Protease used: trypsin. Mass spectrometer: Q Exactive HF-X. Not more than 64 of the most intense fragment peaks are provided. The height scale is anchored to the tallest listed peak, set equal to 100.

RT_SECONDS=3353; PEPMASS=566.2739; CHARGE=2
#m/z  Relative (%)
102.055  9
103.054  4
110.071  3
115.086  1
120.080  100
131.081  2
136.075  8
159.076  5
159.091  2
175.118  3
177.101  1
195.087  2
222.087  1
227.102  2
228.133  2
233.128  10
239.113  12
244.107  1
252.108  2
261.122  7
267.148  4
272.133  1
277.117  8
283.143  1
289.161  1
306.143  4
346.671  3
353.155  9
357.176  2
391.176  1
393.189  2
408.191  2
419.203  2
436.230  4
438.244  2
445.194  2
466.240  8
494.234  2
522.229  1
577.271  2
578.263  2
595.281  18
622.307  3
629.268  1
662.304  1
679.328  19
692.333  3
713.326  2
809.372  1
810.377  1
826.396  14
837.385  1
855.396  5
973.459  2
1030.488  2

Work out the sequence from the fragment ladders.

Precursor neutral mass is 1130.533 Da (m/z 566.2739, charge state 2+).

y ladder, read from the C-terminal end, beginning with water plus a proton (19.018):
y1 175.118: +156.100 = R
y2 289.161: +114.043 = N
y3 436.230: +147.069 = F
y4 622.307: +186.077 = W
y5 679.328: +57.021 = G
y6 826.396: +147.068 = F
y7 973.459: +147.063 = F
y8 1030.488: +57.029 = G
MH+ minus the last y ion: 101.05 = T

Stepping through the b ions from the N-terminus, beginning from a proton (1.007):
b2 159.076: +158.069 = a gap that fits A + S, or G + T (order open)
b3 306.143: +147.067 = F

The matching peptide is TGFFGWFNR; 1130.530 Da is its calculated mass.

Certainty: secure
Peak assignments: Imm-F 120.080 | a2+ 131.081 | b2+ 159.076 | Imm-W 159.091 | y1+ 175.118 | GW internal 244.107 | y2-NH3+ 272.133 | y2+ 289.161 | b3+ 306.143 | FGW internal 391.176 | y3-NH3+ 419.203 | y3+ 436.230 | y4+ 622.307 | y5-NH3+ 662.304 | y5+ 679.328 | y6-NH3+ 809.372 | y6+ 826.396 | y7+ 973.459 | y8+ 1030.488